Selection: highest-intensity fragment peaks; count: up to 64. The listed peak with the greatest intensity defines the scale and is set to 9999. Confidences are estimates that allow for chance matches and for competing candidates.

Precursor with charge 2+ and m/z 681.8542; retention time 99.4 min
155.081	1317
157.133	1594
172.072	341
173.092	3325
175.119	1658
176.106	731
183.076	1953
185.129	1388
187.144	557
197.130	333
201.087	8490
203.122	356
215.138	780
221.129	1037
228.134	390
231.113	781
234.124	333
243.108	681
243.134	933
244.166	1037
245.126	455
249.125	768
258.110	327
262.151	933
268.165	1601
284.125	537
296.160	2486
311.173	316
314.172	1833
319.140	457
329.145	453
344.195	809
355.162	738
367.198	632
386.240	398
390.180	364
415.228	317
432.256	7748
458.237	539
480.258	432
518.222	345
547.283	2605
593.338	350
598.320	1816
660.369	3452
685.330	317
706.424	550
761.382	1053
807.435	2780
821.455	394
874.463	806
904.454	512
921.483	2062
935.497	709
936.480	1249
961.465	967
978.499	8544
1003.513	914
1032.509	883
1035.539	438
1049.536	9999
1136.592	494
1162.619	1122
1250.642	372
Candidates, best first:
1. EAIAGNFLDGLSR (near certain)
Mods: none; Chemical formula: C59H95N17O20; Error: -0.1 ppm; Intensity explained: 73%; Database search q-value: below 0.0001; Precursor neutral mass: 1361.694 Da; Stretches of unproven order: E1-A2, G10-L11
Annotated peaks:
1049.536,y10
978.499,y9
201.087,b2
432.256,y4
660.369,y6
173.092,a2
807.435,y7
547.283,y5
296.160,b3-H2O
921.483,y8
183.076,b2-H2O
314.172,b3
175.119,y1
157.133,internal-AI-CO
185.129,internal-AI
1162.619,y11
961.465,y9-NH3
262.151,y2
1032.509,y10-NH3
243.108,internal-AGN
367.198,b4-H2O
904.454,y8-NH3
319.140,internal-GNF
245.126,y2-NH3
390.180,internal-AGNF
172.072,internal-GN
415.228,y4-NH3
685.330,b7-H2O

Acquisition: The sample was taken from Cupriavidus metallidurans CH34. Sample conditions: medium: Tris-buffered mineral salt medium with sodium gluconate. Digested with trypsin. Instrument = Orbitrap Exploris 480; fragmentation = HCD.